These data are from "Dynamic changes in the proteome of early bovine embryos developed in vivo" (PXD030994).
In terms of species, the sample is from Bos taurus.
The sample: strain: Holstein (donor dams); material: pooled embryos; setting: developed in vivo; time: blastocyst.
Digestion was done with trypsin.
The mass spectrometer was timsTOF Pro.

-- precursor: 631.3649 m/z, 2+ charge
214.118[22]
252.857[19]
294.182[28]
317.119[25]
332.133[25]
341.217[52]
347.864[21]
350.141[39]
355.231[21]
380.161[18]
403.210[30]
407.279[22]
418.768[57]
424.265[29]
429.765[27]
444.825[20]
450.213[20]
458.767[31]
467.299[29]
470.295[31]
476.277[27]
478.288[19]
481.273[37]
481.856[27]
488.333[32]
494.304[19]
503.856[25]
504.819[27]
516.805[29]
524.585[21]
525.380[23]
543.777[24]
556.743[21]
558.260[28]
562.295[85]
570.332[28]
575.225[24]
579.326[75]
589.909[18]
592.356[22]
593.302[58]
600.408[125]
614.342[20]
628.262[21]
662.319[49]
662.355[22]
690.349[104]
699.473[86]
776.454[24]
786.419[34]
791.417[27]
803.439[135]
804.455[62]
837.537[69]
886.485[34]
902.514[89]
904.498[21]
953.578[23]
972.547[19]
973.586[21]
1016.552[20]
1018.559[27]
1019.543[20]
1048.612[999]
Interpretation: NVPDHVLQLVK
Confidence: 99%
Modifications: none
Chemical formula: C57H96N16O16
Matched intensity: 48%
Cleavages seen: 6 of 10
Source protein: Dipeptidase 1 (DPEP1, Q3SZM7)
Taxon: Bos taurus
Neutral mass: 1260.715 Da
Peak assignments: y_5 600.408 | y_6 699.473 | y_7(2+) 418.768 | y_8(2+) 476.277 | y_9 1048.612 | b_2 214.118 | b_6 662.319 | b_9 1016.552 | y_4-NH3 470.295 | internal VLQ 341.217 | internal LQL 355.231 | internal PDHVL 562.295